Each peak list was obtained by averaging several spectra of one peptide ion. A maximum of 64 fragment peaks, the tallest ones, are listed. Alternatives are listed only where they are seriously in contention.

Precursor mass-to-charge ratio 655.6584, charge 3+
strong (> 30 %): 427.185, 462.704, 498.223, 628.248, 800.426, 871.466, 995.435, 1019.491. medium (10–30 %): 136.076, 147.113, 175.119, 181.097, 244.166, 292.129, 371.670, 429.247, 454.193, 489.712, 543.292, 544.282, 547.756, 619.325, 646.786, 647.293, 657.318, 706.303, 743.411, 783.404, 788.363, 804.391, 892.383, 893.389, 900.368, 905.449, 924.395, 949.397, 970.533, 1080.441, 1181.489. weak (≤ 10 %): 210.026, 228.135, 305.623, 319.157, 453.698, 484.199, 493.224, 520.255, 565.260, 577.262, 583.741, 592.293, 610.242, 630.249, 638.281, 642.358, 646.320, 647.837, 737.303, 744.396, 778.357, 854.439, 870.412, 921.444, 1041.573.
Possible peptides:
  HAQM[Oxidation]SGPQAAVAGTVNGQPK [0.99]
Modified residues: oxidation on M4 | Calculated monoisotopic mass: 1963.9534 Da | Cleavages seen: 13 of 19 | Protein's organism: Escherichia coli | Order not shown by the fragments: H1-M4, S5-G6, P7-Q8, G17-Q18
Fragment matches: 147.113 (y1), 244.166 (y2), 429.247 (y4), 543.292 (y5), 642.358 (y6), 743.411 (y7), 800.426 (y8), 871.466 (y9), 970.533 (y10), 1041.573 (y11), 484.199 (b4), 628.248 (b6), 427.185 (b8++), 924.395 (b9), 462.704 (b9++), 995.435 (b10), 498.223 (b10++), 547.756 (b11++), 783.404 (y8-NH3), 854.439 (y9-NH3), 905.449 (y19-H2O++), 610.242 (b6-H2O), 305.623 (b6-H2O++), 453.698 (b9-H2O++), 454.193 (b9-NH3++), 489.712 (b10-NH3++), 228.135 (internal VAG)

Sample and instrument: Sample: Escherichia coli. Fragmentation was done with HCD.